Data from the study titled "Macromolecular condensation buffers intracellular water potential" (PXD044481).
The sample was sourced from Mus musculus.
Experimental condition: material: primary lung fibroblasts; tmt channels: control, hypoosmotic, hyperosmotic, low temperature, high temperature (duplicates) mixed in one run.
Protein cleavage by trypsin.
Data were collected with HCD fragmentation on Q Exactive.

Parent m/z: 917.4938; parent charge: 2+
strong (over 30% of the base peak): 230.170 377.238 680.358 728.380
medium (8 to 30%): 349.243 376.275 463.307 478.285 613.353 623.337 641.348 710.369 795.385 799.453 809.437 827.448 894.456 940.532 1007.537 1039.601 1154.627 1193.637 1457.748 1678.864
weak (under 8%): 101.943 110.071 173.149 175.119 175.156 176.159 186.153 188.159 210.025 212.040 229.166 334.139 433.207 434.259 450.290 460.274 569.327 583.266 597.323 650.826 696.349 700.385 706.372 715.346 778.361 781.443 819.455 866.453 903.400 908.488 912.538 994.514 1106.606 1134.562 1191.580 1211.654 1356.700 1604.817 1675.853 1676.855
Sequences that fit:
* [TMT6plex]-FTYSVLVDGC[Carbamidomethyl]SK[TMT6plex] - near certain, 99%
Modifications: a TMT 6/10/11-plex tag on the N-terminus, carbamidomethylation on C10 and a TMT 6/10/11-plex tag on K12
Molecular formula: C77[13C]8H134N16[15N]2O24S
Monoisotopic mass: 1832.9748 Da
Bonds covered: 11 of 11
Measured neutral mass: 1832.973 Da
Annotation: intact tag = 230.170 | a1 = 349.243 | y1 = 376.275 | b1 = 377.238 | a2 = 450.290 | b2-H2O = 460.274 | y2 = 463.307 | b2 = 478.285 | y9++ = 597.323 | a3 = 613.353 | y3 = 623.337 | b3 = 641.348 | y4 = 680.358 | a4 = 700.385 | b4-H2O = 710.369 | b4 = 728.380 | y5-NH3 = 778.361 | y5 = 795.385 | a5 = 799.453 | b5-H2O = 809.437 | b5 = 827.448 | y6 = 894.456 | parent-H2O++ = 908.488 | a6 = 912.538 | b6 = 940.532 | y7 = 1007.537 | b7 = 1039.601 | y8 = 1106.606 | b8 = 1154.627 | y9 = 1193.637 | b9 = 1211.654 | y10 = 1356.700 | y11 = 1457.748